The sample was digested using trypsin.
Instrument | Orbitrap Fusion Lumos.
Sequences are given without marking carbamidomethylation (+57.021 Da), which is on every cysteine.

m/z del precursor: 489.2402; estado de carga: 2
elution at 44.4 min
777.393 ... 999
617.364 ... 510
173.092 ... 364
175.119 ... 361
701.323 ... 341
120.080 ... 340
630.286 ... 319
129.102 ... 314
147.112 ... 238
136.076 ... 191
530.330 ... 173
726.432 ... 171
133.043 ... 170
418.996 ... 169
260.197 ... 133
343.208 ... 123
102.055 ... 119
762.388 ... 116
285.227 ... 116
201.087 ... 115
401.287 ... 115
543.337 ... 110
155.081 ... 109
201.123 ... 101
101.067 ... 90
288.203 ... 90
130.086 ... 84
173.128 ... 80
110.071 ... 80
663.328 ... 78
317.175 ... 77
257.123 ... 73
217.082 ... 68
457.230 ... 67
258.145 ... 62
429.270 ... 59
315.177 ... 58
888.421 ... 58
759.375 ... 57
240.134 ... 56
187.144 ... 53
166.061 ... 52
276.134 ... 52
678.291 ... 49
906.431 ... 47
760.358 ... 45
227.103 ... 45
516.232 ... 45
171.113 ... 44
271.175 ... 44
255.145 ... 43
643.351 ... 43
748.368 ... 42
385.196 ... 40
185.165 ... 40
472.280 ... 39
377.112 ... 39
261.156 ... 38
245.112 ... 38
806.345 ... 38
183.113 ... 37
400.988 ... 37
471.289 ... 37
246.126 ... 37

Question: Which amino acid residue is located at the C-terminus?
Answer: R = arginine.

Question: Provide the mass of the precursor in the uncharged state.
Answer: Evaluating 2 × (m/z − 1.00728) gives 976.466 Da.

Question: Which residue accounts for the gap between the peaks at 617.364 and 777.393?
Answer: Observed 160.029, residue mass 160.031, matched to cysteine (C) with carbamidomethylation.

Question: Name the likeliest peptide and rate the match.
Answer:
1. AECSELLR (0.99)

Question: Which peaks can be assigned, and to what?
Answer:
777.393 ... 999 y6
617.364 ... 510 y5
173.092 ... 364 a2
175.119 ... 361 y1
701.323 ... 341 none
120.080 ... 340 none
630.286 ... 319 none
129.102 ... 314 none
147.112 ... 238 none
136.076 ... 191 none
530.330 ... 173 y4
726.432 ... 171 none
133.043 ... 170 imm(C(cam))
418.996 ... 169 none
260.197 ... 133 none
343.208 ... 123 none
102.055 ... 119 imm(E)
762.388 ... 116 none
285.227 ... 116 none
201.087 ... 115 b2
401.287 ... 115 y3
543.337 ... 110 none
155.081 ... 109 none
201.123 ... 101 none
101.067 ... 90 none
288.203 ... 90 y2
130.086 ... 84 none
173.128 ... 80 none
110.071 ... 80 none
663.328 ... 78 none
317.175 ... 77 none
257.123 ... 73 none
217.082 ... 68 none
457.230 ... 67 none
258.145 ... 62 none
429.270 ... 59 none
315.177 ... 58 none
888.421 ... 58 y7-H2O
759.375 ... 57 y6-H2O
240.134 ... 56 none
187.144 ... 53 none
166.061 ... 52 none
276.134 ... 52 none
678.291 ... 49 none
906.431 ... 47 y7
760.358 ... 45 y6-NH3
227.103 ... 45 none
516.232 ... 45 none
171.113 ... 44 none
271.175 ... 44 y2-NH3
255.145 ... 43 none
643.351 ... 43 none
748.368 ... 42 none
385.196 ... 40 none
185.165 ... 40 none
472.280 ... 39 none
377.112 ... 39 int(ECS)
261.156 ... 38 none
245.112 ... 38 none
806.345 ... 38 none
183.113 ... 37 none
400.988 ... 37 none
471.289 ... 37 none
246.126 ... 37 none

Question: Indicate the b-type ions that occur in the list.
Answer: b2.

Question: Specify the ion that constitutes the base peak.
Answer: Peak at m/z 777.393, assigned y6: the last 6 residues (CSELLR), charge 1+.